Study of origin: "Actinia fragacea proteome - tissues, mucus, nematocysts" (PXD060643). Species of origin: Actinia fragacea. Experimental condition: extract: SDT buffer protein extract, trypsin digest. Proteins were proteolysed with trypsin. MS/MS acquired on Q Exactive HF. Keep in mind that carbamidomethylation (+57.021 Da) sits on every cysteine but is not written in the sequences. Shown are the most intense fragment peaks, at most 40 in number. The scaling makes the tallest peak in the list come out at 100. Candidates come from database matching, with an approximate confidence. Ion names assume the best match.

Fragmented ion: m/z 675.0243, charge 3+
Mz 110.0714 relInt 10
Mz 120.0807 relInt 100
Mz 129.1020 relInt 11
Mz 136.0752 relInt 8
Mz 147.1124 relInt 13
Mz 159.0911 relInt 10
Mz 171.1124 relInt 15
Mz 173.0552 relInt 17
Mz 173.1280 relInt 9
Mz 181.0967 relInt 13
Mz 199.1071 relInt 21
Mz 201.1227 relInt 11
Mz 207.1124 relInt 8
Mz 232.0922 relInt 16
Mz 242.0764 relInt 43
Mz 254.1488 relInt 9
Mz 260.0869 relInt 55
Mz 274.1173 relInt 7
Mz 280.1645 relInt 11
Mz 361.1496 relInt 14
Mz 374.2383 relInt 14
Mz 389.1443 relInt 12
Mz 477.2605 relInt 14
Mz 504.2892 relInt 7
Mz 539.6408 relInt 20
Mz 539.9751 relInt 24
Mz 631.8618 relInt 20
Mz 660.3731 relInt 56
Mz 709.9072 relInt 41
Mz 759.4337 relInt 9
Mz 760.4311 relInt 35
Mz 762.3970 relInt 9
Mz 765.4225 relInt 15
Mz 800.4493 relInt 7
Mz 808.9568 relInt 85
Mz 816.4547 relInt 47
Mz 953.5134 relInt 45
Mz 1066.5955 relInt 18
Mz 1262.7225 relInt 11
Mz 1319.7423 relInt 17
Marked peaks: y(1) +K = 147.11, y(4) +GGL = 374.24, y(8) = 759.43, y(9) +G = 816.45, y(10) +H = 953.51, y(10)^2 = 477.26, y(11) +L = 1066.60, y(13) +PV = 1262.72, y(13)^2 = 631.86, y(14) +G = 1319.74, y(14)^2 = 660.37, y(15)^2 +V = 709.91, y(16)^2 +T = 760.43, y(17)^2 +P = 808.96, b(2) +DG = 173.06, b(3) +S = 260.09, y(1)-H2O = 129.10, y(17)-NH3^2 = 800.45, b(3)-H2O = 242.08, b(4)-H2O = 389.14, a(3) = 232.09, internal GL = 171.11, internal TV-CO = 173.13, internal PT-H2O = 181.10, internal PT = 199.11, internal TV = 201.12, internal VGP = 254.15, internal PVLHG = 504.29, imm H = 110.07, imm F = 120.08
Ranked matches: {"DGSFPTVGPVLHGGSLQGGLK": 0.99}
Calculated mass: 2022.0534 Da; Precursor error: -1.2 ppm; Intensity explained: 86%; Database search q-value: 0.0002; Protein: CD109 antigen (LOC116299474, A0A6P8I7L3); Protein positions: 1049-1069; Neutral mass: 2022.051 Da